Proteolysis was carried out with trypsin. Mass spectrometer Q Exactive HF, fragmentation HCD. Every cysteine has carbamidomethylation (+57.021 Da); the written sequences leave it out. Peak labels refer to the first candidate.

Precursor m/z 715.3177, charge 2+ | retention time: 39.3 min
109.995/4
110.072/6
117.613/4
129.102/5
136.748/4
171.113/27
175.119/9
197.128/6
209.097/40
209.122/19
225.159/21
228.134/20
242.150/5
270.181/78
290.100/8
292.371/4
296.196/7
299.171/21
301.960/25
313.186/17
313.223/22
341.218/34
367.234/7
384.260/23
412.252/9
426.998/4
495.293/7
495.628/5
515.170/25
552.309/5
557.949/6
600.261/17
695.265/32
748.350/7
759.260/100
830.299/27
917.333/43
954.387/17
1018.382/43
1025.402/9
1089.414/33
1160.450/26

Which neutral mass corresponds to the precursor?
Mass (neutral) 1428.621 Da, computed as (m/z − 1.00728) × 2.

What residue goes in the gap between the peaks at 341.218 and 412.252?
The spacing comes out at 71.034. That corresponds to alanine (A), residue mass 71.037.

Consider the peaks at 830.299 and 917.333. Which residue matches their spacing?
It works out to 87.034, which fits serine (S) (residue mass 87.032).

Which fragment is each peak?
y4	515.170
y6	759.260
y7	830.299
y8	917.333
y9	1018.382
y10	1089.414
y11	1160.450
b2	171.113
b3	270.181
b4	341.218
b5	412.252
y6-CH4SO	695.265
b6-H2O	495.293
a4	313.223
a5	384.260
internal-GVA	228.134
internal-VAA	242.150
internal-GVAA	299.171
imm H	110.072

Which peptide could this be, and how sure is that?
LGVAATSAPM(+15.99)HDDE
Est. probability: 0.99

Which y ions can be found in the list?
y4, y6, y7, y8, y9, y10 and y11.

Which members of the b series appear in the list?
b2, b3, b4 and b5.